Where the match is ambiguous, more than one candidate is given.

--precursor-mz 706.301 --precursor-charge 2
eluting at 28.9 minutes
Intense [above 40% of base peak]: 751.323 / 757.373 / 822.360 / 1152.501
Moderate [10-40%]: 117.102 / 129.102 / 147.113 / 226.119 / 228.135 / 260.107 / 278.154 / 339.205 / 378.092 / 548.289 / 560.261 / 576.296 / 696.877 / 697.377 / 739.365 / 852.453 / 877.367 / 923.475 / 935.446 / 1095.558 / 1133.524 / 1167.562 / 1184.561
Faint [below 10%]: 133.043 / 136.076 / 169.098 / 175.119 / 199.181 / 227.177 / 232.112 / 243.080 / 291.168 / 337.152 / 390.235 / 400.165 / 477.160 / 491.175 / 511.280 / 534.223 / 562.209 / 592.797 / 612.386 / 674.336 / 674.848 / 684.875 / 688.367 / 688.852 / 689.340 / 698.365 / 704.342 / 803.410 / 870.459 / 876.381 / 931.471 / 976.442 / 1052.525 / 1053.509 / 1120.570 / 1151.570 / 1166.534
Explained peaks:
ion	m/z
imm C(cam)	133.043
y(1)	175.119
a(2)	232.112
b(2)	260.107
internal C(cam)GC(cam)	378.092
b(4)	477.160
internal C(cam)GC(cam)L	491.175
y(6)	751.323
y(7)	822.360
y(8)	935.446
y(10)	1152.501
First choice: VC(cam)GC(cam)LAPMTC(cam)SR (90%)
Modified residues: carbamidomethylation on C2, carbamidomethylation on C4 and carbamidomethylation on C10
Chemical formula: C54H94N18O18S4
Monoisotopic mass: 1410.5876 Da
Explained intensity: 32%
Cleavages seen: 5 of 11
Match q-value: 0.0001

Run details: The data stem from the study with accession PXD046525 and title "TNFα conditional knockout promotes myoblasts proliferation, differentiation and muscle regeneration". Species of origin: Mus musculus. Experimental condition: material: primary myoblasts; genotype: floxed control (Tnf flox); time: 2 days differentiation; extract: cytoplasmic protein fraction. The protein sample was treated with trypsin for digestion. The instrument was Orbitrap Exploris 480, and the fragmentation method was HCD.